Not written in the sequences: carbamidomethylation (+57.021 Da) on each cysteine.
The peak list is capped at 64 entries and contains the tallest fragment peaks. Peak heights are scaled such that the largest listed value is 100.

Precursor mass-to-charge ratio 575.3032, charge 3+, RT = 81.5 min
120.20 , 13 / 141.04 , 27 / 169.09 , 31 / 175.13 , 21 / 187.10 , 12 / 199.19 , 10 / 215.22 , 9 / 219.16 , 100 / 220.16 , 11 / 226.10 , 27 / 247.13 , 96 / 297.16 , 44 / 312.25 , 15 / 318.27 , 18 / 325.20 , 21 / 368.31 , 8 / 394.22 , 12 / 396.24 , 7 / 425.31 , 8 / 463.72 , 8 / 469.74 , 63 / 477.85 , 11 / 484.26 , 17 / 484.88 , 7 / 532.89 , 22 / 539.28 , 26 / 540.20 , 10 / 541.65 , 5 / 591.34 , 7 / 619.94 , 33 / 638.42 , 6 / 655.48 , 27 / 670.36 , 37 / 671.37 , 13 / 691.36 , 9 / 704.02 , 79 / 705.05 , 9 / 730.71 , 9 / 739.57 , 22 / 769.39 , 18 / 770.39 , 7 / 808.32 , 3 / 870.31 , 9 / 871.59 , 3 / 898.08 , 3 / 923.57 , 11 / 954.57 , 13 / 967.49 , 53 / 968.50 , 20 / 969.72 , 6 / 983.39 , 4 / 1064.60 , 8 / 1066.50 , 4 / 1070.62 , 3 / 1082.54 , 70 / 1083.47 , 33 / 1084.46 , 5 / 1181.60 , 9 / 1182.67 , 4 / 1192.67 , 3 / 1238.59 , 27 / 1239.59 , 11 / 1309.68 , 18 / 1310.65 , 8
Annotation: y1 at 175.13 | y2 at 312.25 | y3 at 425.31 | y4 at 539.28 | y5 at 670.36 | y6 at 769.39 | y7 at 870.31 | y8 at 967.49 | y8(2+) at 484.26 | y9 at 1082.54 | y10 at 1181.60 | y10(2+) at 591.34 | y11 at 1238.59 | y11(2+) at 619.94 | y12 at 1309.68 | y12(2+) at 655.48 | y13(2+) at 704.02 | y14(2+) at 739.57 | b2 at 247.13 | b3 at 318.27 | y9-H2O at 1064.60 | y9-H2O(2+) at 532.89 | a2 at 219.16 | immonium F at 120.20 | y4 M+1 at 540.20 | y5 M+1 at 671.37 | y6 M+1 at 770.39 | y8 M+1 at 968.50 | y9 M+1 at 1083.47 | y10 M+1 at 1182.67 | y11 M+1 at 1239.59 | y12 M+1 at 1310.65
Best match: VFAPAGVS[+27.9949]PTVMNLHR (fairly high, 90%)
Molecular formula: C77H122N22O21S
Theoretical neutral mass: 1722.8876 Da
Backbone bonds with an ion: 14 of 15
Stretches of unproven order: V1-F2

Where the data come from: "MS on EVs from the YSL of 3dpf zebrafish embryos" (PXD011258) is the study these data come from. The sample comes from Danio rerio. Experimental condition: material: extracellular vesicles. The protease used was trypsin. Mass spectrometer LTQ Orbitrap, fragmentation HCD. Fragment tolerance: 0.5 m/z.